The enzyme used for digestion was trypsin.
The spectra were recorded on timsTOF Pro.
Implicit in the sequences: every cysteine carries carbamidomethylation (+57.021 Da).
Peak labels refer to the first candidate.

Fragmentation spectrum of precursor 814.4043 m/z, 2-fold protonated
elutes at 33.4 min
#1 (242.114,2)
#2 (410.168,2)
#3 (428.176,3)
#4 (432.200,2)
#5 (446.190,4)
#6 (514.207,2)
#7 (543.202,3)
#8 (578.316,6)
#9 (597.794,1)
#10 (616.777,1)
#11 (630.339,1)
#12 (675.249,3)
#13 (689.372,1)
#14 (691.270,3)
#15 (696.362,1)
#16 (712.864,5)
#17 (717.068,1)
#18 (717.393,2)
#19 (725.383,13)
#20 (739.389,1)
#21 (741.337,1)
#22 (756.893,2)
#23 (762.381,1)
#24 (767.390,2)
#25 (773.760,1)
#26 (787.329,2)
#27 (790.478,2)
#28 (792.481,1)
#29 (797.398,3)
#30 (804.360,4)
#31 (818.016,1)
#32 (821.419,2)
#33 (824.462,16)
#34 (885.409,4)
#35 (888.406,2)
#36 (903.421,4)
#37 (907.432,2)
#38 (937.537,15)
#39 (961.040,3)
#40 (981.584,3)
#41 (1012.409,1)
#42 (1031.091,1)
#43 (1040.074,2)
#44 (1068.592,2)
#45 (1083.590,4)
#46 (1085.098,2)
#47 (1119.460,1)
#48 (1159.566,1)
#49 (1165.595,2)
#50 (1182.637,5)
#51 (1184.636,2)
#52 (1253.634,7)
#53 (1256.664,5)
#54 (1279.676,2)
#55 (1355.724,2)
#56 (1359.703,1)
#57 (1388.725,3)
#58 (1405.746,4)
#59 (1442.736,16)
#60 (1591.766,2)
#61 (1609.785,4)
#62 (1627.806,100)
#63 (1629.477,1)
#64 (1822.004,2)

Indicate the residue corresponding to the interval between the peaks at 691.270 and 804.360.
It works out to 113.090, which fits leucine or isoleucine (L/I) (residue mass 113.084).

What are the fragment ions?
578.316: y5
725.383: y6
824.462: y7
937.537: y8
1068.592: y9
1182.637: y10
1253.634: y11
756.893: y14^2+
446.190: b5
691.270: b7
804.360: b8
903.421: b9
741.337: b14^2+
1165.595: y10-17
712.864: y13-17^2+
428.176: b5-18
543.202: b6-17
787.329: b8-17
885.409: b9-18
1627.806: parent

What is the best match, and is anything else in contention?
DASTANMLVFSTDKK [secure, 99%]

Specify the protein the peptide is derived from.
Alpha-2-macroglobulin domain protein (SAMN05444388_101405, A0A1M5GGP9), residues 1027 to 1041 (shared; other genes: 1).